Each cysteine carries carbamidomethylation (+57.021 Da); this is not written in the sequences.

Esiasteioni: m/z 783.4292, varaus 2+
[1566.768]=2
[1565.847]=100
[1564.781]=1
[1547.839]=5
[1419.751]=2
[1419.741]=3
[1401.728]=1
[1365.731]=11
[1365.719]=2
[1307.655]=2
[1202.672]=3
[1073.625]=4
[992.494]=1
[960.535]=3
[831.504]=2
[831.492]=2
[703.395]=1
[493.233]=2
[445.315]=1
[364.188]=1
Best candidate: SIYELEKEEGKLK
Conf.: 99%
Mods: none | Formula: C70H116N16O24 | Residues whose order the peaks leave open: S1-I2, G10-L12
Fragment matches: 364.188 [b3], 445.315 [y4], 493.233 [b4], 703.395 [y6], 831.492 [y7], 960.535 [y8], 992.494 [b8], 1073.625 [y9], 1202.672 [y10], 1365.731 [y11], 1401.728 [b12-H2O], 1419.741 [b12], 1565.847 [parent]

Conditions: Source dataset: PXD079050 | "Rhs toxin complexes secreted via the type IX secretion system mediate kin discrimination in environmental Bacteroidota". Sample origin: Chryseobacterium nematophagum. The proteins underwent trypsin digestion. These spectra were measured on timsTOF HT.